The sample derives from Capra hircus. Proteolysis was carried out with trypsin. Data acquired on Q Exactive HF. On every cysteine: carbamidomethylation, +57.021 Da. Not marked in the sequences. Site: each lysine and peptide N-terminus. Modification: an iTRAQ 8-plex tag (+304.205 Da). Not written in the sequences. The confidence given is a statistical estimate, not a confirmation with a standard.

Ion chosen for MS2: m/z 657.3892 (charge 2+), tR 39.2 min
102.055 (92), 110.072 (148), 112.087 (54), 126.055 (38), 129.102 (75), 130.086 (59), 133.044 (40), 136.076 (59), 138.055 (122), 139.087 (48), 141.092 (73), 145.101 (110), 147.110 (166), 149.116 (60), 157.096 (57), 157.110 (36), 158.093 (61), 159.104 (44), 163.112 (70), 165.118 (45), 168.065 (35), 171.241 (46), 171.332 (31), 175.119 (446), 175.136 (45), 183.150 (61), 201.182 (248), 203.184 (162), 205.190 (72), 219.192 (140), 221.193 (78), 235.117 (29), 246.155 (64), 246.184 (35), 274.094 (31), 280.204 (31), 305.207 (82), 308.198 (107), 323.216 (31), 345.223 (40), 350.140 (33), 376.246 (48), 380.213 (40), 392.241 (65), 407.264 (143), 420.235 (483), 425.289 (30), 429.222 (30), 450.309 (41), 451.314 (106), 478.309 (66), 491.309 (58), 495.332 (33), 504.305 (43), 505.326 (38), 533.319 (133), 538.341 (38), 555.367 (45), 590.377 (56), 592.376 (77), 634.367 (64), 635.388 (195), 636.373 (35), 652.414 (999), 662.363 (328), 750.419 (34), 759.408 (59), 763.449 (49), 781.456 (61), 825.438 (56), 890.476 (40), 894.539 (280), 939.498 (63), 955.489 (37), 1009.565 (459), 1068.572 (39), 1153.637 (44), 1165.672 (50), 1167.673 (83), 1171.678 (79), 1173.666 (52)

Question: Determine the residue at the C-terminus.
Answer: Residue: arginine (R).

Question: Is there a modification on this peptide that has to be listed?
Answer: Negative.

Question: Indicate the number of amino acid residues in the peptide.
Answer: Length: 9 residues.

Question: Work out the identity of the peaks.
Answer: {"y1": 175.119, "y2": 246.155, "y3": 345.223, "y5": 555.367, "y6": 652.414, "y7": 781.456, "y8": 894.539, "b1": 420.235, "b2": 533.319, "b3": 662.363, "b4": 759.408, "y1-NH3": 158.093, "y5-NH3": 538.341, "y6-NH3": 635.388, "y7-H2O": 763.449, "a1": 392.241, "a2": 505.326, "a3": 634.367, "internal-PPI": 308.198, "internal-PPIV": 407.264, "Imm-E": 102.055, "Imm-R-NH3": 112.087}

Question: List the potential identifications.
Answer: DLEPPIVAR
Probability correct: 99%

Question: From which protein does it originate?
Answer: Discoidin domain-containing receptor 2 (DDR2, A0A452FMA9), residues 188 to 196 (other genes whose proteins hold it: 2).